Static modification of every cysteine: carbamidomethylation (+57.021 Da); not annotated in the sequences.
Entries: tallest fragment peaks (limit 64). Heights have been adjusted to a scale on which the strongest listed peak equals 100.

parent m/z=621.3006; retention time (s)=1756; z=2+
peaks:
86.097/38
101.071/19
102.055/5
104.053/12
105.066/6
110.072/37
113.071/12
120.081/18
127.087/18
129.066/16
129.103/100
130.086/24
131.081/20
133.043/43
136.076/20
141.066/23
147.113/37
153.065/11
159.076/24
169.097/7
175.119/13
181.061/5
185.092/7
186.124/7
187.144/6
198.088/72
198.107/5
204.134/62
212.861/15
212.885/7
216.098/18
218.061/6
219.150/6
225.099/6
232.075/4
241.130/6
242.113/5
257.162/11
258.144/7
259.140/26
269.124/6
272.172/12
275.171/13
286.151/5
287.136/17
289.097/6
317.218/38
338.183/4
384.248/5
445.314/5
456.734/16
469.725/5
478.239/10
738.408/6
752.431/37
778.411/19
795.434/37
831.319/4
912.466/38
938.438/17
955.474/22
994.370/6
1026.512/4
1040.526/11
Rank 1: GTGACGSYK(+43.01)LGK (uncertain, 55%)
Precursor neutral mass: 1240.587 Da
Peak assignments: 86.097: imm L/I; 101.071: GA-CO internal; 129.066: GA internal; 129.103: y1-H2O; 130.086: y1-NH3; 131.081: a2; 133.043: imm C(cam); 136.076: imm Y; 141.066: b2-H2O; 147.113: y1; 159.076: b2; 186.124: y2-H2O; 198.088: b3-H2O; 204.134: y2; 216.098: b3; 218.061: CG internal; 232.075: AC internal; 259.140: a4; 269.124: b4-H2O; 287.136: b4; 289.097: GAC internal; 317.218: y3; 469.725: y8-NH3^2+; 478.239: y8^2+; 738.408: y6; 778.411: y7-NH3; 795.434: y7; 938.438: y8-NH3; 955.474: y8; 1026.512: y9

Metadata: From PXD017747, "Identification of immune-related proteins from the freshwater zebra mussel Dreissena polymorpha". Source organism: Dreissena polymorpha. Protein digestion was performed with trypsin. Mass spectrometer used: Q Exactive HF.